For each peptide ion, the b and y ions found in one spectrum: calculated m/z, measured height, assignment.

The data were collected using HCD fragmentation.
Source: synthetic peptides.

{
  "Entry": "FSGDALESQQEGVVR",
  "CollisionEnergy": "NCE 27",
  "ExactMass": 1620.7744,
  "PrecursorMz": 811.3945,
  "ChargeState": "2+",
  "mass_to_charge": [175.119,235.108,274.187,407.156,430.277,478.193,559.320,591.277,687.378,694.344,720.320,815.437,902.469,1031.512,1144.596,1215.633,1330.660,1387.681,1474.713],
  "intensity": [117,140,96,174,175,153,164,147,215,88,87,177,766,999,435,218,55,107,52],
  "ion": ["y1","b2","y2","b4","y4","b5","y5","b6","y6","y13++","b7","y7","y8","y9","y10","y11","y12","y13","y14"]
}

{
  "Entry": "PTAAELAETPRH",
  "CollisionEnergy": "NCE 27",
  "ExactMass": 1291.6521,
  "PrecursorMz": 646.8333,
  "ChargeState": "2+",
  "mass_to_charge": [156.077,199.108,270.145,312.178,341.182,409.231,412.225,470.225,476.746,510.278,512.265,547.783,569.299,583.309,598.307,639.321,654.346,710.358,783.388,823.442,884.436,952.485,1023.522,1094.559,1137.590,1195.607],
  "intensity": [146,343,364,24,379,411,21,503,27,432,51,185,91,324,189,575,180,999,125,699,103,528,401,528,95,207],
  "ion": ["y1","b2","b3","y2","b4","y3","y7++","b5","y8++","y4","y9++","y10++","b11++","b6","y11++","y5","b7","y6","b8","y7","b9","y8","y9","y10","b11","y11"]
}

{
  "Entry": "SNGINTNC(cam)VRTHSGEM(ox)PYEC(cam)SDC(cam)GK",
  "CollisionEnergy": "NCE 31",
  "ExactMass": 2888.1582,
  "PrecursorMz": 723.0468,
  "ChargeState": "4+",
  "mass_to_charge": [147.113,204.134,259.104,363.631,364.165,479.192,558.206,558.210,566.224,592.258,631.728,726.255,814.366,855.297,887.883,896.018,1018.360,1115.413],
  "intensity": [85,157,67,92,527,93,499,499,312,253,95,901,273,999,551,173,178,716],
  "ion": ["y1","y2","b3","y6++","y3","y4","y14+++","y9++","y5","b16+++","y10++","y6","b15++","y7","b16++","b23+++","y8","y9"]
}

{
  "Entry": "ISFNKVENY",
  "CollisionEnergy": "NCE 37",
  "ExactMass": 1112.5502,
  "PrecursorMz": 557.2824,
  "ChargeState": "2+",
  "mass_to_charge": [182.081,201.123,296.124,425.167,462.235,524.235,590.330,652.330,689.398,766.373,818.441,913.441,932.484,1000.473],
  "intensity": [848,999,315,75,120,38,156,420,334,298,163,167,39,299],
  "ion": ["y1","b2","y2","y3","b4","y4","b5","y5","b6","y6","b7","y7","b8","y8"]
}

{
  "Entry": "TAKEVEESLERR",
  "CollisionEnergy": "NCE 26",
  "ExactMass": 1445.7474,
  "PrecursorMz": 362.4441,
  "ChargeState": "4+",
  "mass_to_charge": [166.114,173.092,175.119,215.618,230.635,287.177,301.187,329.674,330.693,395.214,425.561,430.230,449.241,459.736,509.270,529.298,573.791,637.839,658.341,660.379],
  "intensity": [76,61,70,10,29,41,32,15,390,763,347,137,641,648,339,94,999,47,16,10],
  "ion": ["y2++","b2","y1","b4++","y3++","y4++","b3","b6++","y5++","y6++","y10+++","b4","y11+++","y7++","y8++","b5","y9++","y10++","b6","y5"]
}

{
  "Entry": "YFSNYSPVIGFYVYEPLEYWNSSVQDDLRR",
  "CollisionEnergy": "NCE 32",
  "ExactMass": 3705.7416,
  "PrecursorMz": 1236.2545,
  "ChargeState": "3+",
  "mass_to_charge": [175.119,280.169,311.139,331.220,398.171,444.304,494.762,512.214,559.331,595.300,674.358,675.277,688.339,762.309,769.871,834.392,939.461,958.430,1003.982,1071.515,1075.549,1085.514,1135.048,1189.592,1216.579,1290.114,1318.624,1375.167,1375.671,1424.701,1473.227,1516.743,1538.735,1598.275,1655.296,1698.812,1877.914],
  "intensity": [155,15,275,10,96,268,19,125,244,40,29,134,46,74,86,40,366,17,78,16,16,133,140,17,171,112,612,272,395,56,999,451,28,69,20,54,23],
  "ion": ["y1","y4++","b2","y2","b3","y3","y8++","b4","y4","y10++","y5","b5","y11++","b6","y12++","y13++","y15++","b8","y16++","b9","y9","y17++","y18++","y10","y19++","y20++","y21++","y22++","y11","y23++","y24++","y25++","y12","y26++","y27++","y28++","y15"]
}

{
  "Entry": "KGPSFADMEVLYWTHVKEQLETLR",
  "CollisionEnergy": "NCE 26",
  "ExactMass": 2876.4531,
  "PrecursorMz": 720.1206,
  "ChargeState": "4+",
  "mass_to_charge": [175.119,288.203,389.251,451.921,482.216,508.790,513.947,518.293,531.750,558.325,568.302,588.292,605.997,626.854,631.377,639.019,677.378,703.341,759.436,770.418,787.735,813.387,834.381,851.949,881.917,888.479,908.491,917.127,958.025,963.424,1016.573,1022.547,1062.492,1175.577],
  "intensity": [100,29,42,48,154,43,57,79,181,88,235,75,220,263,47,92,450,221,42,755,65,42,151,999,49,45,616,48,281,451,75,72,323,100],
  "ion": ["y1","y2","y3","y11+++","b9++","y8++","y12+++","y4","b10++","y9++","y13+++","b11++","y14+++","y10++","y5","y15+++","y11++","b7","y6","y12++","y19+++","b14++","b8","y13++","b15++","y7","y14++","y23+++","y15++","b9","y8","y16++","b10","b11"]
}